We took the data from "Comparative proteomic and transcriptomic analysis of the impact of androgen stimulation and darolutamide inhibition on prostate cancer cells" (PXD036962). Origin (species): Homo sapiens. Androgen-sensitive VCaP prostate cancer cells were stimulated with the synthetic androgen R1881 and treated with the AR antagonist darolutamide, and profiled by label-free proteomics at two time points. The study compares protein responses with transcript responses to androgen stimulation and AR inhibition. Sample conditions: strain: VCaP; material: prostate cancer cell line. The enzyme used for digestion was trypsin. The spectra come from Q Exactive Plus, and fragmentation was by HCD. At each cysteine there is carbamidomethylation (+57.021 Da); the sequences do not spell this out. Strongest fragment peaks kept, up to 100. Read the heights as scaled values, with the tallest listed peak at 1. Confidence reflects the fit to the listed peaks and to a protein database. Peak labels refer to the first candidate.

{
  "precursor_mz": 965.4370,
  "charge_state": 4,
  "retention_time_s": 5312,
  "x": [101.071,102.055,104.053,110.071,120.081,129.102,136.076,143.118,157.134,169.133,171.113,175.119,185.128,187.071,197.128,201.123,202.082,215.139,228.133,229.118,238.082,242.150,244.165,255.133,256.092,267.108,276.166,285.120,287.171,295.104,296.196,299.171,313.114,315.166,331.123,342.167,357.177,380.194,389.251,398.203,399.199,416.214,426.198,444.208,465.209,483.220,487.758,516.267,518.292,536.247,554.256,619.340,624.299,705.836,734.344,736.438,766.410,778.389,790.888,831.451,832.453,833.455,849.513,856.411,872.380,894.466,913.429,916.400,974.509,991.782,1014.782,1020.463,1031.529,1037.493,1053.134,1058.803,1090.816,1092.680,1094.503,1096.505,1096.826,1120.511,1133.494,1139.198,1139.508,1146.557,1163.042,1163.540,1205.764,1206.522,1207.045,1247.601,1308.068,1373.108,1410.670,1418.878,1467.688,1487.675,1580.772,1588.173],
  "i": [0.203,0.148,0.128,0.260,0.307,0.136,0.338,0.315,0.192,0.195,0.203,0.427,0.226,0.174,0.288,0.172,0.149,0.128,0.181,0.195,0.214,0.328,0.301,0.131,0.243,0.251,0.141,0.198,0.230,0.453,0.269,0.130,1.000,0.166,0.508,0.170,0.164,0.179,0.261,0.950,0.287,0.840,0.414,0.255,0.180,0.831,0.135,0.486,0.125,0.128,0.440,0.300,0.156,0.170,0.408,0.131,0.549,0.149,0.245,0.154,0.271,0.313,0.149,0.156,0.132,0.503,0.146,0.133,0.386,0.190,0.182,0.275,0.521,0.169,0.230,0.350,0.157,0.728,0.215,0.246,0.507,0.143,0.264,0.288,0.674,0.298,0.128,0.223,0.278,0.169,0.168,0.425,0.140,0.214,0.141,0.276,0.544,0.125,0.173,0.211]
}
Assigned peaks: [(101.071, "immonium Q"), (102.055, "a1+"), (104.053, "immonium M"), (110.071, "immonium H"), (120.081, "immonium F"), (136.076, "immonium Y"), (143.118, "internal GI-CO"), (157.134, "internal AI-CO"), (171.113, "internal GI"), (175.119, "y1+"), (185.128, "internal AI"), (187.071, "b2+"), (197.128, "internal LT-H2O"), (201.123, "internal ID-CO"), (202.082, "internal SN"), (215.139, "internal LT"), (228.133, "internal NL"), (229.118, "internal ID"), (242.150, "internal IGA"), (256.092, "b3-H2O+"), (276.166, "y2+"), (299.171, "internal GIGA"), (313.114, "b4-H2O+"), (315.166, "internal SNL"), (331.123, "b4+"), (357.177, "internal GAID"), (389.251, "y3+"), (416.214, "a5+"), (426.198, "b5-H2O+"), (444.208, "b5+"), (483.220, "b6-H2O+"), (516.267, "y8++"), (518.292, "y4+"), (554.256, "b7-H2O+"), (619.340, "y5+"), (624.299, "y10++"), (705.836, "y11++"), (734.344, "y12++"), (766.410, "y6+"), (790.888, "y13++"), (856.411, "y14++"), (894.466, "y7+"), (913.429, "y15++"), (1020.463, "y25+++"), (1031.529, "y8+"), (1037.493, "y17++"), (1058.803, "y26+++"), (1094.503, "y18++"), (1096.505, "y27+++"), (1146.557, "y9+"), (1163.042, "y19++"), (1163.540, "y19++ isotope"), (1247.601, "y10+"), (1373.108, "y22++"), (1410.670, "y11+"), (1467.688, "y12+"), (1580.772, "y13+")]
Suggested sequence: EGSGIGAIDSNLDW[+31.9898]SHNFTNMLGYTDHQFTELTR, probable, 85%
PTMs: dioxidation on W14 | Formula: C166H244N46O59S | Precursor error: -1.0 ppm | Backbone bonds with an ion: 25 of 33 | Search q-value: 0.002 | Measured neutral mass: 3857.719 Da | Order taken from the database: E1-G2, S3-G4, G6-A7, S10-L12, D13-S15, F18-T19